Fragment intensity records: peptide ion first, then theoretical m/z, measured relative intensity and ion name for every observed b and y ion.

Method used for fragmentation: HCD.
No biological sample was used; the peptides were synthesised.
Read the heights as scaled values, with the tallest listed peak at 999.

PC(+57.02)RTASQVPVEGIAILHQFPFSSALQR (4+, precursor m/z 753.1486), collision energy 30
1. 175.119 81 [y1]
2. 293.642 27 [b5^2]
3. 303.178 40 [y2]
4. 337.158 40 [b6^2]
5. 401.187 851 [b7^2]
6. 414.192 40 [b3]
7. 450.721 405 [b8^2]
8. 453.246 67 [y8^2]
9. 487.299 40 [y4]
10. 499.248 189 [b9^2]
11. 515.240 13 [b4]
12. 548.782 54 [b10^2]
13. 574.331 67 [y5]
14. 586.277 67 [b5]
15. 613.303 40 [b11^2]
16. 641.814 54 [b12^2]
17. 659.339 95 [y11^2]
18. 661.363 108 [y6]
19. 673.309 67 [b6]
20. 704.053 297 [y19^3]
21. 715.881 81 [y12^2]
22. 772.423 81 [y13^2]
23. 801.367 729 [b7]
24. 807.941 162 [y14^2]
25. 808.431 216 [y7]
26. 864.483 95 [y15^2]
27. 892.994 378 [y16^2]
28. 900.436 904 [b8]
29. 905.484 621 [y8]
30. 915.488 40 [b17^2]
31. 957.515 526 [y17^2]
32. 979.517 13 [b18^2]
33. 1007.049 203 [y18^2]
34. 1052.552 283 [y9]
35. 1053.052 40 [b19^2]
36. 1055.576 999 [y19^2]
37. 1096.557 13 [b10]
38. 1180.611 175 [y10]
39. 1317.670 189 [y11]
40. 1430.754 108 [y12]
41. 1543.838 13 [y13]

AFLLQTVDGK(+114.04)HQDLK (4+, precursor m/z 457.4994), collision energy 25
1. 147.113 240 [y1]
2. 219.113 509 [b2]
3. 260.197 559 [y2]
4. 332.197 330 [b3]
5. 375.224 40 [y3]
6. 445.281 120 [b4]
7. 461.572 40 [y11^3]
8. 470.254 310 [y7^2]
9. 503.282 110 [y4]
10. 527.767 819 [y8^2]
11. 536.962 110 [y13^3]
12. 577.302 450 [y9^2]
13. 627.826 999 [y10^2]
14. 640.341 140 [y5]
15. 691.855 739 [y11^2]
16. 748.397 559 [y12^2]
17. 804.939 40 [y13^2]
18. 939.501 70 [y7]
19. 1054.528 100 [y8]

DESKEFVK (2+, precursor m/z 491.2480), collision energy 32
1. 147.113 909 [y1]
2. 245.077 460 [b2]
3. 369.213 250 [y6^2]
4. 433.735 280 [y7^2]
5. 522.292 350 [y4]
6. 589.246 240 [b5]
7. 736.315 240 [b6]
8. 737.419 999 [y6]

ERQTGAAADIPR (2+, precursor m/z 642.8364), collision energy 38
1. 175.119 284 [y1]
2. 272.172 284 [y2]
3. 286.151 136 [b2]
4. 357.680 12 [b7^2]
5. 385.256 987 [y3]
6. 414.210 25 [b3]
7. 450.712 25 [b9^2]
8. 500.283 37 [y4]
9. 515.257 12 [b4]
10. 571.320 74 [y5]
11. 572.279 37 [b5]
12. 578.315 271 [y11^2]
13. 642.357 259 [y6]
14. 713.394 62 [y7]
15. 714.353 49 [b7]
16. 770.416 173 [y8]
17. 785.390 37 [b8]
18. 871.463 136 [y9]
19. 900.417 999 [b9]
20. 999.522 111 [y10]
21. 1013.501 86 [b10]
22. 1110.554 12 [b11]

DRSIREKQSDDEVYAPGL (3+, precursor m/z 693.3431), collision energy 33
1. 132.102 20 [y1]
2. 189.123 40 [y2]
3. 272.135 20 [b2]
4. 286.176 999 [y3]
5. 357.213 80 [y4]
6. 550.794 20 [b9^2]
7. 608.307 160 [b10^2]
8. 628.353 10 [b5]
9. 665.821 250 [b11^2]
10. 730.342 270 [b12^2]
11. 779.876 210 [b13^2]
12. 803.889 20 [y14^2]
13. 860.431 20 [y15^2]
14. 861.408 310 [b14^2]
15. 896.927 350 [b15^2]
16. 973.964 10 [b17^2]

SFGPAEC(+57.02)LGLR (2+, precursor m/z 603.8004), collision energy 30
1. 175.119 80 [y1]
2. 235.108 260 [b2]
3. 288.203 30 [y2]
4. 292.129 130 [b3]
5. 345.224 200 [y3]
6. 409.713 10 [y7^2]
7. 458.239 999 [y8^2]
8. 458.309 120 [y4]
9. 460.219 20 [b5]
10. 486.750 819 [y9^2]
11. 560.284 60 [y10^2]
12. 589.262 10 [b6]
13. 618.339 440 [y5]
14. 747.382 460 [y6]
15. 818.419 460 [y7]
16. 915.472 400 [y8]
17. 972.493 959 [y9]

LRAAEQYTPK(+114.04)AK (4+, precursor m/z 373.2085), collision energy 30
1. 147.113 170 [y1]
2. 218.150 200 [y2]
3. 270.192 160 [b2]
4. 279.174 380 [y4^2]
5. 329.698 60 [y5^2]
6. 341.230 210 [b3]
7. 411.229 120 [y6^2]
8. 412.267 569 [b4]
9. 460.288 290 [y3]
10. 541.309 500 [b5]
11. 557.341 999 [y4]
12. 658.388 70 [y5]
13. 669.368 370 [b6]
14. 832.431 80 [b7]

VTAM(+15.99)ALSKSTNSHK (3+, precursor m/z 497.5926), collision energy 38
1. 147.113 330 [y1]
2. 201.123 480 [b2]
3. 272.160 60 [b3]
4. 284.172 290 [y2]
5. 371.204 200 [y3]
6. 419.196 130 [b4]
7. 444.730 80 [y8^2]
8. 485.247 80 [y4]
9. 501.272 210 [y9^2]
10. 536.791 290 [y10^2]
11. 586.294 170 [y5]
12. 610.309 450 [y11^2]
13. 645.827 320 [y12^2]
14. 673.326 829 [y6]
15. 696.351 400 [y13^2]
16. 801.421 420 [y7]
17. 888.453 999 [y8]
18. 1001.537 420 [y9]
19. 1072.575 470 [y10]

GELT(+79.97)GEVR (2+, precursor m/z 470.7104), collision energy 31
1. 175.119 370 [y1]
2. 187.071 909 [b2]
3. 274.187 709 [y2]
4. 300.155 70 [b3]
5. 377.678 140 [y6^2]
6. 403.230 210 [y3]
7. 460.251 999 [y4]
8. 641.265 120 [y5]
9. 754.349 50 [y6]